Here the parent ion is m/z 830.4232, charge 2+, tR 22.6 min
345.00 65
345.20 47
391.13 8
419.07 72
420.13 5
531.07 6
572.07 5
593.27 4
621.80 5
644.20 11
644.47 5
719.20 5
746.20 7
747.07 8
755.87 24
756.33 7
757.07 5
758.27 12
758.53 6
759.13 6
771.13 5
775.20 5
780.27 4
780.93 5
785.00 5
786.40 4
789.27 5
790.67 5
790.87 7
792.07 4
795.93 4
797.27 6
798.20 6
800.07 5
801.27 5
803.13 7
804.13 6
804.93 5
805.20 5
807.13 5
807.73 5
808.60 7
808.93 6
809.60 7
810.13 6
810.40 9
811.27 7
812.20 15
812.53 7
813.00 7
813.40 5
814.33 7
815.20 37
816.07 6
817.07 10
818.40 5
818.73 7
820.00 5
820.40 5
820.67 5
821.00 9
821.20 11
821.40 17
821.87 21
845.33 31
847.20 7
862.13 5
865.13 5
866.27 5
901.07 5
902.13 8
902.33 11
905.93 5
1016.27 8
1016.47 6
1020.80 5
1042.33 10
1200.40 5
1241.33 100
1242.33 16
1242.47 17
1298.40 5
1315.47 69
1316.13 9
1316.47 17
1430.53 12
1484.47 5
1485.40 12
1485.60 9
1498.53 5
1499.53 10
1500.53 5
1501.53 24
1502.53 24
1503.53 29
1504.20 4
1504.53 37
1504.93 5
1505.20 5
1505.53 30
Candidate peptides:
#1 [TMTpro]-NPQNSS[Dehydrated]QSADGLR (confidence 0.70)
#2 [TMTpro]-NPQNSSQS[Dehydrated]ADGLR (confidence 0.10)
Same sequence; the site is what is uncertain.
Observed mass: 1658.832 Da
Assigned peaks, assuming the first:
345.00	y(3)
531.07	y(5)
746.20	y(7)
815.20	y(8)
902.33	y(9)
1016.27	y(10)
1241.33	y(12)
419.07	b(1)
644.20	b(3)
758.27	b(4)
845.33	b(5)
1042.33	b(7)
1200.40	b(9)
1315.47	b(10)
1485.60	b(12)
797.27	y(8)-H2O
798.20	y(8)-NH3
1298.40	b(10)-NH3
391.13	a(1)
821.40	precursor-H2O++
420.13	b(1) isotope
816.07	y(8) isotope
1242.33	y(12) isotope

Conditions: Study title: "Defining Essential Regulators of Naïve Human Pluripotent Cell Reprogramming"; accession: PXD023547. Biological source: Homo sapiens. Sample conditions: material: pluripotent stem cell chromatin; extract: anti-PCGF3+5 chromatin immunoprecipitation (RIME). The digest was prepared with trypsin. Instrument used: Orbitrap Fusion Lumos. Fragmentation used: CID. Low-resolution MS/MS; allow 0.5 m/z on fragment masses.